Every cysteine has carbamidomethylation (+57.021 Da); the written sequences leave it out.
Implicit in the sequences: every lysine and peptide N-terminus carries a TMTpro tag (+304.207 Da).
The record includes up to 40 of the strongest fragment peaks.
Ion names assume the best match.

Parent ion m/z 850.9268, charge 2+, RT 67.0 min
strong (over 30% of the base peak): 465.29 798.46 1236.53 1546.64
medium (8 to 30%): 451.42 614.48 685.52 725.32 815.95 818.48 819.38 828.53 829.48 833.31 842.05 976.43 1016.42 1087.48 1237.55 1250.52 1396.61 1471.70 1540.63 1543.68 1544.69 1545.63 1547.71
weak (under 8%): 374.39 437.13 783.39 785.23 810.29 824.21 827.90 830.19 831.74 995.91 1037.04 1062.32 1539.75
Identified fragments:
451.42: y1
614.48: y2
685.52: y3
976.43: y5
1236.53: y7
465.29: b1
725.32: b3
1016.42: b5
1087.48: b6
1250.52: b7
437.13: a1
828.53: y4-NH3 or a4
842.05: precursor-H2O^2
1237.55: y7+i
Sequence: CPYMCAYK - firm, 99%
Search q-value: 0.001; Specificity: one end was not made by the enzyme

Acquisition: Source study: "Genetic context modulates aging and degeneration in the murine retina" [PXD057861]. The sample was prepared from Mus musculus. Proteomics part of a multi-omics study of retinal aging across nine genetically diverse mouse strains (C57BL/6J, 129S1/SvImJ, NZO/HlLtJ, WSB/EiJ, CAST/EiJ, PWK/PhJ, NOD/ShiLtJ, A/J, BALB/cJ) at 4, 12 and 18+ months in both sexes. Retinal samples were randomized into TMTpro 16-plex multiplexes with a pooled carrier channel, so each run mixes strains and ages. Protease: trypsin. Recorded with CID fragmentation (instrument: Orbitrap Eclipse). Expect fragment mass errors of up to 0.5 m/z.